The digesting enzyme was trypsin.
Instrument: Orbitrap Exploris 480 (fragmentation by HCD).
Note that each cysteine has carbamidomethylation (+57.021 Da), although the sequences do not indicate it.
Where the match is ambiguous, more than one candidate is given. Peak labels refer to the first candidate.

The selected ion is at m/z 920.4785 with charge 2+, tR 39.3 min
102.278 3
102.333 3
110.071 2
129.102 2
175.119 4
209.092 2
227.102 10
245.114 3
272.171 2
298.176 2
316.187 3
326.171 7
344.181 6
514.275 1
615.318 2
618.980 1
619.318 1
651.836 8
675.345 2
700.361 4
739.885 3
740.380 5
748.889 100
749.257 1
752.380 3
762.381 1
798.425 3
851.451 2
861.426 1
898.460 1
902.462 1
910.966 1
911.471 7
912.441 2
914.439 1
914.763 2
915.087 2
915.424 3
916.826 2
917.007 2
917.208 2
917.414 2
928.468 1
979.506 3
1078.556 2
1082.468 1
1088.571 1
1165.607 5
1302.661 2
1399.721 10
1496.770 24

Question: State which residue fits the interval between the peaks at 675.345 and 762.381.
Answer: The step is 87.036; serine (S) has residue mass 87.032 and matches it.

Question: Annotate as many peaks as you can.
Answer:
175.119  y1
514.275  y4
615.318  y5
752.380  y6
851.451  y7
979.506  y8
1165.607  y10
1302.661  y11
651.836  y11^2+
1399.721  y12
700.361  y12^2+
1496.770  y13
748.889  y13^2+
798.425  y14^2+
245.114  b2
344.181  b3
675.345  b6
762.381  b7
1088.571  b10
739.885  y13-H2O^2+
740.380  y13-NH3^2+
227.102  b2-H2O
326.171  b3-H2O
316.187  a3
911.471  precursor-H2O^2+
298.176  internal-TVP
110.071  H immonium

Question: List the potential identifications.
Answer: [+42.0106]-TTVPPHSVQVHTTTHR [near certain, 99%]